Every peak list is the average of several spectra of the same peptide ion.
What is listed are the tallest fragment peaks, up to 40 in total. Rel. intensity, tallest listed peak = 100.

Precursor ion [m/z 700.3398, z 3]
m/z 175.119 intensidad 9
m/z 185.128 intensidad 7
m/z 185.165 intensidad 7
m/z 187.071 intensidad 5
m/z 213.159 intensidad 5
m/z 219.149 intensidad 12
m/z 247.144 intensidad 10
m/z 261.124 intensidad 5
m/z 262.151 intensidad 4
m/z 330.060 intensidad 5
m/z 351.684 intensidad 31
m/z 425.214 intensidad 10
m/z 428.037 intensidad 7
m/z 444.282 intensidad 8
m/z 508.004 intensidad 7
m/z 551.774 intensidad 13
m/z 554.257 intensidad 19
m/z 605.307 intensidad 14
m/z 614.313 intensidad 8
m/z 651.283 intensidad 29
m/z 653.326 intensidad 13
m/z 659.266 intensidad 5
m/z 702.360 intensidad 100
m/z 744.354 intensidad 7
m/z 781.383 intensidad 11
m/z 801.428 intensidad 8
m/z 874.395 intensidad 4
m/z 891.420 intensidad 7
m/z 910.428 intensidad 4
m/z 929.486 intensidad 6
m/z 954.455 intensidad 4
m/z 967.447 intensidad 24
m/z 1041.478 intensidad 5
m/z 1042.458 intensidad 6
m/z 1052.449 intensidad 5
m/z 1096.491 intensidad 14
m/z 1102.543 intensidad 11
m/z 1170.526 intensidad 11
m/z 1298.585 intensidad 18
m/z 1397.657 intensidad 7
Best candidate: VFMVHPDQSEQVPGMIER [very high]
Mods: none
Formula: C91H143N25O28S2
Theoretical neutral mass: 2097.9976 Da
Matched intensity: 50%
Fragment assignments: 175.119 [y1], 605.307 [y5], 702.360 [y6], 351.684 [y6 2+], 801.428 [y7], 929.486 [y8], 247.144 [b2], 614.313 [b5], 954.455 [b8], 1041.478 [b9], 1170.526 [b10], 1298.585 [b11], 1397.657 [b12], 219.149 [a2]

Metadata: Sample species: Escherichia coli. Fragmentation: HCD.